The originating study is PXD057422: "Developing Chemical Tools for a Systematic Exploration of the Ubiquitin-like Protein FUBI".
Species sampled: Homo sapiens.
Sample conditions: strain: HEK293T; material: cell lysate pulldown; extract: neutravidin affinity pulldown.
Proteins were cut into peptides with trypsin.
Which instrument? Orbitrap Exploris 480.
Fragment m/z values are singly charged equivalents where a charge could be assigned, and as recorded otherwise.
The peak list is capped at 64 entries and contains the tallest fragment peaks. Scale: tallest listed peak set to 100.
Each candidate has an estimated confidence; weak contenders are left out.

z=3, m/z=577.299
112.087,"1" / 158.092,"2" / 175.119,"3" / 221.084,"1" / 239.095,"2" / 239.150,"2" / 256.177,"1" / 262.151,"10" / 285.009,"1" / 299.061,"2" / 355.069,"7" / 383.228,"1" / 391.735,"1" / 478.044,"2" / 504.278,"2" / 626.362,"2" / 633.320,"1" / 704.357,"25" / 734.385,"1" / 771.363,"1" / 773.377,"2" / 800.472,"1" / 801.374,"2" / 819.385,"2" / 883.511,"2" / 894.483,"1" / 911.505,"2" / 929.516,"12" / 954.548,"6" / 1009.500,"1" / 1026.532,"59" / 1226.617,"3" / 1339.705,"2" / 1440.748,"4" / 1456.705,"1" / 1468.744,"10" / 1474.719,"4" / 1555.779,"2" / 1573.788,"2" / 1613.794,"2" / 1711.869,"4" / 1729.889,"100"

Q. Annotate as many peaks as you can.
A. R-NH3 immonium at 112.087 | y1-NH3 at 158.092 | y1 at 175.119 | b2-NH3 at 239.150 | b2 at 256.177 | y2 at 262.151 | b6 2+ at 391.735 | y4 at 504.278 | b5 at 626.362 | y5 at 633.320 | y6 at 704.357 | y7-H2O at 801.374 | y7 at 819.385 | a7 at 883.511 | b7-NH3 at 894.483 | b7 at 911.505 | b8-NH3 at 1009.500 | b8 at 1026.532 | b10 at 1226.617 | b11 at 1339.705 | a12 at 1440.748 | y12-H2O at 1456.705 | b12 at 1468.744 | y12 at 1474.719 | b13 at 1555.779 | y13-NH3 at 1613.794 | precursor at 1729.889

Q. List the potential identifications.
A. VRQLEREN[+0.9840]AELESR
Confidence: secure, 99%

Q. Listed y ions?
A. y1, y2, y4, y5, y6, y7 and y12.